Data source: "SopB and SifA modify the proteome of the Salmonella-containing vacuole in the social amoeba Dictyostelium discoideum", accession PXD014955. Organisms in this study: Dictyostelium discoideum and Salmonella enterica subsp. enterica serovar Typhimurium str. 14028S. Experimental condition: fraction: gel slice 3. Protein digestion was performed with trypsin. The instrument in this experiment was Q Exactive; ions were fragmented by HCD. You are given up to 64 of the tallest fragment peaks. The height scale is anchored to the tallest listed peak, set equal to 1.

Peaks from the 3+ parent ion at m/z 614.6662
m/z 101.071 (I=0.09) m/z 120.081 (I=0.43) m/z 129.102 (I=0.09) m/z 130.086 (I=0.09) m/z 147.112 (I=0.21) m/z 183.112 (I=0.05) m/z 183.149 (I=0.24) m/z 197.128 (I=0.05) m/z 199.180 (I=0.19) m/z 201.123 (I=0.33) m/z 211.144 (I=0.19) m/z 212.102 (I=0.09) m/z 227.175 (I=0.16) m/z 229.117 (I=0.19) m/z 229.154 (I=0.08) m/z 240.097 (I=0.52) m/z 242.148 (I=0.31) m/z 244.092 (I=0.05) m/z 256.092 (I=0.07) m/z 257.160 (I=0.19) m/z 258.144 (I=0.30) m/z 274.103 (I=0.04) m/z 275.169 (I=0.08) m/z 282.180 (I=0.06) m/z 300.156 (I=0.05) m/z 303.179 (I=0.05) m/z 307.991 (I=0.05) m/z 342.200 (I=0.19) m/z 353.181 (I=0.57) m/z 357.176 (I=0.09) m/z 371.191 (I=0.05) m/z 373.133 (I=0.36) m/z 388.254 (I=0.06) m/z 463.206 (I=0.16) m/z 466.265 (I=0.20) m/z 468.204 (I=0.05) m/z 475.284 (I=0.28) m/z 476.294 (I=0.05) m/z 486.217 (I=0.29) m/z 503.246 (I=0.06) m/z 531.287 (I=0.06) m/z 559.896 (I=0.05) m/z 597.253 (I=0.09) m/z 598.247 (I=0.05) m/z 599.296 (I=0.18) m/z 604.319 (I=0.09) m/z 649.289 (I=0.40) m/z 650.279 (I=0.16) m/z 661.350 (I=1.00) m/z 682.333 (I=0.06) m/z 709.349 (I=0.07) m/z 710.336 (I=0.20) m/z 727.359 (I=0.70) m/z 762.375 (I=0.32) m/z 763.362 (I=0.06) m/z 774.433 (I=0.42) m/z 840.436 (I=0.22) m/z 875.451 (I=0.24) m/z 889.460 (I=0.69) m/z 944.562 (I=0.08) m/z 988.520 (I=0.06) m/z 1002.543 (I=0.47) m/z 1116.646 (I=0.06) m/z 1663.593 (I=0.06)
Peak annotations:
  101.07 Q immonium
  129.10 y1-H2O
  130.09 y1-NH3
  147.11 y1
  183.11 SL-H2O internal
  199.18 II-CO internal
  201.12 SL internal
  227.18 II internal
  229.12 LD internal
  242.15 b2
  244.09 QD internal
  256.09 GES-H2O internal
  257.16 y2-H2O
  258.14 y2-NH3
  274.10 GES internal
  275.17 y2
  300.16 LGE internal
  342.20 ILD internal
  353.18 EQI-H2O internal
  357.18 b3
  371.19 EQI internal
  373.13 QDE internal
  388.25 y3
  468.20 b4-H2O
  475.28 y4
  486.22 b4
  597.25 b5-NH3
  661.35 y6
  709.35 b6-H2O
  710.34 b6-NH3
  727.36 b6
  774.43 y7
  840.44 b7
  889.46 y8
  1002.54 y9
First choice: LQDEQIILDLGESLQK, 0.99
Theoretical neutral mass: 1840.9782 Da
Matched intensity: 66%
Organism: Dictyostelium discoideum
Precursor neutral mass: 1840.977 Da
Order taken from the database: L1-Q2, Q5-I6, G11-E12